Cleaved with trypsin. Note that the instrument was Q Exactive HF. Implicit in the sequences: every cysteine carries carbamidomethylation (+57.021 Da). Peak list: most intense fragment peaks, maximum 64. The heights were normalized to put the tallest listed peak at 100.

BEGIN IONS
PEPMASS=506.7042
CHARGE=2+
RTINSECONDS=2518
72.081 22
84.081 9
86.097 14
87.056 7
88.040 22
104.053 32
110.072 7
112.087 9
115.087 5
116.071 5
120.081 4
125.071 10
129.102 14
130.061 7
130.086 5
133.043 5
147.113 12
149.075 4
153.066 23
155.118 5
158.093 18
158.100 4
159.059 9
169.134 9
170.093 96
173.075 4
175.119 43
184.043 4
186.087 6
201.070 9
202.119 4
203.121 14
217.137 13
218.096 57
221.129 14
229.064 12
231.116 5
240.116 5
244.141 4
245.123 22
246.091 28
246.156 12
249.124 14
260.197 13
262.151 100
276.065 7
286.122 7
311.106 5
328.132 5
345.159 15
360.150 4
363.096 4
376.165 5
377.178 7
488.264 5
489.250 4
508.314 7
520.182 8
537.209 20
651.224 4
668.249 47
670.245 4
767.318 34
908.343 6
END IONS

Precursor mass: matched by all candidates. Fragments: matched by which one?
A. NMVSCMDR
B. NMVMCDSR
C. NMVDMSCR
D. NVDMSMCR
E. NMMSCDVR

Candidate B. Matching the b and y ions to the spectrum gives 5 for A, 8 for B, 5 for C, 1 for D and 3 for E.

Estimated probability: 0.99
What each peak is: {"72.081": "imm V", "87.056": "a1+", "88.040": "imm D", "104.053": "imm M", "112.087": "imm R-NH3", "133.043": "imm C(cam)", "158.093": "y1-NH3+", "175.119": "y1+", "203.121": "internal MV-CO", "218.096": "a2+", "229.064": "b2-NH3+", "231.116": "internal MV", "244.141": "y2-H2O+", "245.123": "y2-NH3+", "246.091": "b2+", "262.151": "y2+", "276.065": "internal CD", "328.132": "b3-NH3+", "345.159": "b3+", "360.150": "y3-NH3+", "363.096": "internal CDS", "377.178": "y3+", "520.182": "y4-NH3+", "537.209": "y4+", "651.224": "y5-NH3+", "668.249": "y5+", "767.318": "y6+"}